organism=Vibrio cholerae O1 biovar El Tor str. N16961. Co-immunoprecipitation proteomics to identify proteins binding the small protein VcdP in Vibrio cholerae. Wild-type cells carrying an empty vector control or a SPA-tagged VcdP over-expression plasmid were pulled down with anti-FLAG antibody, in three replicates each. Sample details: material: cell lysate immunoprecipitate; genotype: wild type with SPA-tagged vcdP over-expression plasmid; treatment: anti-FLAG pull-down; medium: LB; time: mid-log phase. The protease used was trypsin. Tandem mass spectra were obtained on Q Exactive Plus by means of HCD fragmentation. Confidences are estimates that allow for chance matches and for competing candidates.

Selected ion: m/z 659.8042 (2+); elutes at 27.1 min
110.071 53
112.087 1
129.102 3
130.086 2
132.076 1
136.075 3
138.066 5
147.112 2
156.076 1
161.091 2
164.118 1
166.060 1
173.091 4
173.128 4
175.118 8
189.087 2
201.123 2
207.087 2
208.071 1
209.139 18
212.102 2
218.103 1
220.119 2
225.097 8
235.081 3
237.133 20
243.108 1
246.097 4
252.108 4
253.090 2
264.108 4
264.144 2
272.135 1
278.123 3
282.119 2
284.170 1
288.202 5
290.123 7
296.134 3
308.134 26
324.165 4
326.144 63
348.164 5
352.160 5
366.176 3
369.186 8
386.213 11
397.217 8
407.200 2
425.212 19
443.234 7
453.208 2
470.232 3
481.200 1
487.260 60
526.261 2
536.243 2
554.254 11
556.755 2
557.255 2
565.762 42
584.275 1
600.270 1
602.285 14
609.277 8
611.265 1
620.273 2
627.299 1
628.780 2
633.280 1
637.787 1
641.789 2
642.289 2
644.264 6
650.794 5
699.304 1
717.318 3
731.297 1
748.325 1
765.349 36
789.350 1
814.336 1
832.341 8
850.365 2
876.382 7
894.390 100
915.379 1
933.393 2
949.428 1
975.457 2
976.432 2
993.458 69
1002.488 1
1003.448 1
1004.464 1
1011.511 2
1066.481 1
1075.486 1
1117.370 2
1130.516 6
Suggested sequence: TSHVEYDTPNR
How sure: 0.99
PTMs: none
Calculated monoisotopic mass: 1317.5949 Da
Bonds covered: 9 of 10
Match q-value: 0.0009
Termini: one end was not made by the enzyme
Order not fixed by the main ion series: P9-N10
Assigned peaks: 175.118 (y1) | 386.213 (y3) | 487.260 (y4) | 602.285 (y5) | 765.349 (y6) | 894.390 (y7) | 993.458 (y8) | 1130.516 (y9) | 565.762 (y9^2) | 609.277 (y10^2) | 189.087 (b2) | 326.144 (b3) | 425.212 (b4) | 554.254 (b5) | 717.318 (b6) | 832.341 (b7) | 933.393 (b8) | 272.135 (y2-17) | 369.186 (y3-17) | 470.232 (y4-17) | 584.275 (y5-18) | 748.325 (y6-17) | 876.382 (y7-18) | 975.457 (y8-18) | 976.432 (y8-17) | 556.755 (y9-18^2) | 600.270 (y10-18^2) | 308.134 (b3-18) | 407.200 (b4-18) | 536.243 (b5-18) | 699.304 (b6-18) | 814.336 (b7-18) | 915.379 (b8-18) | 161.091 (a2) | 397.217 (a4) | 526.261 (a5) | 650.794 (parent-18^2) | 207.087 (int SH-18) | 209.139 (int HV-28) | 212.102 (int PN) | 225.097 (int SH) | 237.133 (int HV) | 324.165 (int SHV) | 348.164 (int HVE-18) | 366.176 (int HVE) | 453.208 (int SHVE) | 110.071 (imm H) | 112.087 (imm R-17) | 136.075 (imm Y) | 557.255 (y9-18^2 13C)